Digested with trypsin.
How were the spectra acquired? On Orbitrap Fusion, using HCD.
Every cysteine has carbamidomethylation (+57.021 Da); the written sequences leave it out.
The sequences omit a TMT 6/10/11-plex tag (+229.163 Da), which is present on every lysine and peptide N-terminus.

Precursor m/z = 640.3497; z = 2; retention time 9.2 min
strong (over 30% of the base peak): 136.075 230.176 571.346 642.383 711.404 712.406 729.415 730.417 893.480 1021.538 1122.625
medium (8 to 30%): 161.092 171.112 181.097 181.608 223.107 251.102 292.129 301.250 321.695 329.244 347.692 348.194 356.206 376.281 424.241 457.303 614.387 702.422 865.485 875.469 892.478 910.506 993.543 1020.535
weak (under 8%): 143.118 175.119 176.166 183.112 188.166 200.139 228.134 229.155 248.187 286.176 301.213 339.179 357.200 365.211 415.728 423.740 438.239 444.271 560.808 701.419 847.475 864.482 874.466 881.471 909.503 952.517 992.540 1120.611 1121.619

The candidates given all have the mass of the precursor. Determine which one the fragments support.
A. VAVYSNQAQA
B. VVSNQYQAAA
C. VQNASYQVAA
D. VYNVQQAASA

C
b and y ions with a match: 1 for A, 2 for B, 8 for C and 1 for D.

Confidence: secure
Identified fragments: imm(Y) at 136.075, y2 at 161.092, a1 at 301.250, b1 at 329.244, b2 at 457.303, b3 at 571.346, a4 at 614.387, b4 at 642.383, a5 at 701.419, b5-18 at 711.404, b5 at 729.415, a6 at 864.482, b6-18 at 874.466, b6-17 at 875.469, b6 at 892.478, a7 at 992.540, b7 at 1020.535